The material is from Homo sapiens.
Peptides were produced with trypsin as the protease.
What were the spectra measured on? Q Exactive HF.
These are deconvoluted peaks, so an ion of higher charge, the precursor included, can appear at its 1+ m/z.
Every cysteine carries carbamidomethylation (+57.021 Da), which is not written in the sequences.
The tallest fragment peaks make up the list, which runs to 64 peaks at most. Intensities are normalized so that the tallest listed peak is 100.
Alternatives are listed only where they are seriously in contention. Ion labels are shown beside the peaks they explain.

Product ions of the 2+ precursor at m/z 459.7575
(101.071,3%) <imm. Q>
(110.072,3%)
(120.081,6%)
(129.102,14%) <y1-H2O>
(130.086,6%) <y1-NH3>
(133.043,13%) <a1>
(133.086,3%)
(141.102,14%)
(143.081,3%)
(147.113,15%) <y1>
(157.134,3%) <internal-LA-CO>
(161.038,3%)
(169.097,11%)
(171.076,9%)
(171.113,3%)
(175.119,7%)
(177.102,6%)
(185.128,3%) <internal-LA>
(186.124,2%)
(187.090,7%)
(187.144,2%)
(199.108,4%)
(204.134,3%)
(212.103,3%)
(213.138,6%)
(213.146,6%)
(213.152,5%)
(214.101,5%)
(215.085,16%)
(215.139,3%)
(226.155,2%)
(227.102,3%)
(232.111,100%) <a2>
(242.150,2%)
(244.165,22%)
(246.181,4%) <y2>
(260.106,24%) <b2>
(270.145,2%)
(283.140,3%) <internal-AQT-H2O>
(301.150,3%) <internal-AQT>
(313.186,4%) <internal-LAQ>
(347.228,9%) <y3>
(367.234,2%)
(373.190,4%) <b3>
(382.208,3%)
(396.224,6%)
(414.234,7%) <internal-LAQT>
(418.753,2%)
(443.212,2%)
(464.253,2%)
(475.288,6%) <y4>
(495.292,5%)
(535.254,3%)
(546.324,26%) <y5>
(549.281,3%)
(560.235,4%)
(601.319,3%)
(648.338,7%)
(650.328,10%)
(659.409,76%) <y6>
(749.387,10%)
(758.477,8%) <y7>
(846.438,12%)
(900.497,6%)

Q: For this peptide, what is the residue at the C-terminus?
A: Lysine, K.

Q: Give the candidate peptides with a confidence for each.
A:
  CVLAQTVK (confidence 0.99)

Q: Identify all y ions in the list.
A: y1, y2, y3, y4, y5, y6 and y7.

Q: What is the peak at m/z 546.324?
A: The ion y5 gives the peak at m/z 546.324; it corresponds to the last 5 residues (AQTVK), charge 1+.

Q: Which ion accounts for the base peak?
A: The signal at m/z 232.111 is annotated a2: the first 2 residues (CV), charge 1+, minus CO.